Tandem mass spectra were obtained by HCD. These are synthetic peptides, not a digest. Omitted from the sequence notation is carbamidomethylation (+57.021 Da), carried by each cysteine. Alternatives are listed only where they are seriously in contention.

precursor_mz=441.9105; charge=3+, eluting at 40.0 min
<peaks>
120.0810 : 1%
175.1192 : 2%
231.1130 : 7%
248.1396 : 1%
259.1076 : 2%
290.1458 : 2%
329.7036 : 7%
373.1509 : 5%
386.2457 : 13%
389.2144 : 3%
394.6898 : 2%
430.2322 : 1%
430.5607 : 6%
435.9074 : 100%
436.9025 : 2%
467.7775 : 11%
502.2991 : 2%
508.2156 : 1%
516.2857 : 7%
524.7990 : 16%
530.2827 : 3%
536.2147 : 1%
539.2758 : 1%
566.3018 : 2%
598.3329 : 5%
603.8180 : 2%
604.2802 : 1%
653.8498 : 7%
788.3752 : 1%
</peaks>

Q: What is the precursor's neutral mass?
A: The calculation (m/z − 1.00728) × 3 returns 1322.710 Da.

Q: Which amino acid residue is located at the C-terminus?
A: R = arginine.

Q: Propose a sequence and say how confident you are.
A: QFNYLRLVDR [high]

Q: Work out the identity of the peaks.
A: 120.0810 immonium F; 175.1192 y1; 248.1396 a2; 259.1076 b2-NH3; 290.1458 y2; 329.7036 y5++; 373.1509 b3-NH3; 386.2457 y6++; 389.2144 y3; 435.9074 precursor-H2O+++; 467.7775 y7++; 502.2991 y4; 516.2857 y8-NH3++; 524.7990 y8++; 536.2147 b4-NH3; 566.3018 b9-H2O++; 598.3329 y9++

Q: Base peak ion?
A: At m/z 435.9074 the ion is precursor-H2O+++, which denotes the whole peptide after loss of water.